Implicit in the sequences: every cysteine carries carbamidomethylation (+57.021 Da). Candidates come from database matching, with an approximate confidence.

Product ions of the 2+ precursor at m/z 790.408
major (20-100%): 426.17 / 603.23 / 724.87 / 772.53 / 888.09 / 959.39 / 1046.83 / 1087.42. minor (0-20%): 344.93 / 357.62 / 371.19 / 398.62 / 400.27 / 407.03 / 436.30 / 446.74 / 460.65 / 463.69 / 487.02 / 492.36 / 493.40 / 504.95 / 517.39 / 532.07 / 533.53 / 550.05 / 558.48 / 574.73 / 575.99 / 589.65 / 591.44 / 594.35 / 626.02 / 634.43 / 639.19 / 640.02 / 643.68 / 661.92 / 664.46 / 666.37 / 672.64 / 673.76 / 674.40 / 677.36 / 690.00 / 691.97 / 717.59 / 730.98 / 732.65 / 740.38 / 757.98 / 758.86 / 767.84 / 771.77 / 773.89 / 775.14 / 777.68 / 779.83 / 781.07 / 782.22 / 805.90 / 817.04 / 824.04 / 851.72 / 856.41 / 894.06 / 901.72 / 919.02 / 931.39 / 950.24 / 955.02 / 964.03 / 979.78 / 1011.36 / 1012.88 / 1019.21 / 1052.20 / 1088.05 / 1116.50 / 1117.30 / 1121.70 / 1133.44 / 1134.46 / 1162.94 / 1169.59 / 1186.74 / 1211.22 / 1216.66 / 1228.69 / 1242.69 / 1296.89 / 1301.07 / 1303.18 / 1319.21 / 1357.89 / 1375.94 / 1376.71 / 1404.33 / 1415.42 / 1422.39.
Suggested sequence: ETYVGAANIQSLEGK, confident, 99%
Monoisotopic mass: 1578.7890 Da
Intensity explained: 22%
Bonds covered: 6 of 14
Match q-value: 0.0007
Protein match: Putative phosphoribosyltransferase (C8U37_1052, A0A2T5IMQ7)
Location: 107-121
Protein's organism: Trichococcus patagoniensis
Observed mass: 1578.801 Da
Labelled peaks:
1087.42 → y11
603.23 → b6-H2O
959.39 → y9
1186.74 → y12
1117.30 → b11-NH3
1376.71 → b13
1134.46 → b11
1116.50 → b11-H2O
550.05 → b5
1169.59 → y12-NH3
532.07 → b5-H2O
1415.42 → b14-H2O

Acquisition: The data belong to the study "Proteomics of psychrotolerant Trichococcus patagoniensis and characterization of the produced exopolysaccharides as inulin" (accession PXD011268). The sample was sourced from Trichococcus patagoniensis. Experimental condition: strain: DSM 18806T; material: cells; treatment: growth at 0 °C; extract: French press lysate, in-gel tryptic digest; fraction: gel slice d. The digesting enzyme was trypsin. Acquisition: CID on LTQ Orbitrap. Expect fragment mass errors of up to 0.5 m/z.